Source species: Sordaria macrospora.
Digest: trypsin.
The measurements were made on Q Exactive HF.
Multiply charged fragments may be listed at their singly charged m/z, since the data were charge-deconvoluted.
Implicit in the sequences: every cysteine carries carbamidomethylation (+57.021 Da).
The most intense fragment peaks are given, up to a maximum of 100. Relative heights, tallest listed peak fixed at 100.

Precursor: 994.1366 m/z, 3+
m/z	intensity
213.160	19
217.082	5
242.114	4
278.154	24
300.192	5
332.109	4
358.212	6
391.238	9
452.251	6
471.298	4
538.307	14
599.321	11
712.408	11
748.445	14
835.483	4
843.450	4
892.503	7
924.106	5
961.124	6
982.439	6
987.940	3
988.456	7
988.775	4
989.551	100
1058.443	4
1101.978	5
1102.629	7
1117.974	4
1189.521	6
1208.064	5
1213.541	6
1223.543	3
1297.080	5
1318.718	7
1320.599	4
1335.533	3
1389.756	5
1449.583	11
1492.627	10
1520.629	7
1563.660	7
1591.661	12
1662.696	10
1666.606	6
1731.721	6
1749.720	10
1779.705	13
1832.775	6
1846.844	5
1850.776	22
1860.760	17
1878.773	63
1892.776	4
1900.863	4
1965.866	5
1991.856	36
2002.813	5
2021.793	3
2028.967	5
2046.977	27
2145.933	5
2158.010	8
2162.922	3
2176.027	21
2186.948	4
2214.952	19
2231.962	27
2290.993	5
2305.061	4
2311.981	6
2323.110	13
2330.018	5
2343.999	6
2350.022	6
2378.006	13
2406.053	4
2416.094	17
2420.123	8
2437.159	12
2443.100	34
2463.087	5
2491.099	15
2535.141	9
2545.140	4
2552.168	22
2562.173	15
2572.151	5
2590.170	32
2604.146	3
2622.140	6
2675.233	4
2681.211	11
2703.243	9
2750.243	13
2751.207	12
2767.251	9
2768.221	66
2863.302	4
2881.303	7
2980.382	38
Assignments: no ion series assigned
Proposed peptides: no confident match
Observed mass: 2979.388 Da